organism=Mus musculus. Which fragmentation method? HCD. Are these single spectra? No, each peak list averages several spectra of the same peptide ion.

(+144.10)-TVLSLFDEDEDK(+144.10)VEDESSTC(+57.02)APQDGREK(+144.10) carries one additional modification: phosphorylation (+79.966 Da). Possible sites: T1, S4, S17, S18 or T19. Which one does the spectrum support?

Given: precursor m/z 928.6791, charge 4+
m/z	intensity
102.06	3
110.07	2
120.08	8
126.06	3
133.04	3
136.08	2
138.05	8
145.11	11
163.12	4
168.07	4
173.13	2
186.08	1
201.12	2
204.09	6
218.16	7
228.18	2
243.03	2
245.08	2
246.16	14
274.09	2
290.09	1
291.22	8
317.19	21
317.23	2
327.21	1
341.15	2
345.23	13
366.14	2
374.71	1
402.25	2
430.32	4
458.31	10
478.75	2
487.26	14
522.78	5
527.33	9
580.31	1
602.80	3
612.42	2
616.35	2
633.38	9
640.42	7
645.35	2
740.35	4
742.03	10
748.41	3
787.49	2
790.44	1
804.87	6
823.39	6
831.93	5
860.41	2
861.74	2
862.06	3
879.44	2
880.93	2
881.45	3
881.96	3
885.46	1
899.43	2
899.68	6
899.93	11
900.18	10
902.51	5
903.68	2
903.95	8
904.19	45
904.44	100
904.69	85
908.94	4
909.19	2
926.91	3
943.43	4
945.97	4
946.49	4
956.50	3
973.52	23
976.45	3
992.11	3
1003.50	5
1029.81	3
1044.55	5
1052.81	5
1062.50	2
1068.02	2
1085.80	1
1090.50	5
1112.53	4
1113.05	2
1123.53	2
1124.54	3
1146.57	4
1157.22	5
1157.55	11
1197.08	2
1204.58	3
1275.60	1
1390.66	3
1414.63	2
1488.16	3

The modification is placed on S4, which gives (+144.10)-TVLS(+79.97)LFDEDEDK(+144.10)VEDESSTC(+57.02)APQDGREK(+144.10). There is a fit between b1 at 246.16, b2 at 345.23 and b3 at 458.31 and S4, and none between b1 at 246.16, b2 at 345.23 and b3 at 458.31 and T1. Checked against y17³⁺ at 742.03, y13²⁺ at 804.87 and y19³⁺ at 823.39: S4 fits, no fit for S17. It is S4, and not S18, that fits y17³⁺ at 742.03, y13²⁺ at 804.87 and y19³⁺ at 823.39.

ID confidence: confident
Annotated peaks: 102.06 -> E immonium, 120.08 -> F immonium, 133.04 -> C(cam) immonium, 145.11 -> intact tag, 218.16 -> a1, 245.08 -> DE internal, 246.16 -> b1, 291.22 -> y1, 317.19 -> y4²⁺, 317.23 -> a2, 327.21 -> b2-H2O, 341.15 -> PQD internal, 345.23 -> b2, 374.71 -> y5²⁺, 402.25 -> y2-H2O, 430.32 -> a3, 458.31 -> b3, 478.75 -> y7-NH3²⁺, 487.26 -> y7²⁺, 522.78 -> y8²⁺, 527.33 -> b4-H3PO4, 602.80 -> y9²⁺, 616.35 -> y4-NH3, 633.38 -> y4, 640.42 -> b5-H3PO4, 740.35 -> y12²⁺, 742.03 -> y17³⁺, 748.41 -> y5, 787.49 -> b6-H3PO4, 804.87 -> y13²⁺, 823.39 -> y19³⁺, 831.93 -> b12-H3PO4²⁺, 861.74 -> y20³⁺, 862.06 -> y20³⁺ iso1, 880.93 -> b12²⁺, 885.46 -> b6, 902.51 -> b7-H3PO4, 904.19 -> prec-H3PO4⁴⁺, 904.44 -> prec-H3PO4⁴⁺ iso1, 904.69 -> prec-H3PO4⁴⁺ iso2, 926.91 -> y15²⁺, 945.97 -> b14-H3PO4²⁺, 946.49 -> b14-H3PO4²⁺ iso1, 973.52 -> y7, 976.45 -> y16²⁺, 992.11 -> y23³⁺, 1003.50 -> b15-H3PO4²⁺, 1029.81 -> y24³⁺, 1044.55 -> y8, 1068.02 -> b16-H3PO4²⁺, 1146.57 -> b9-H3PO4, 1204.58 -> y9, 1390.66 -> b11-H3PO4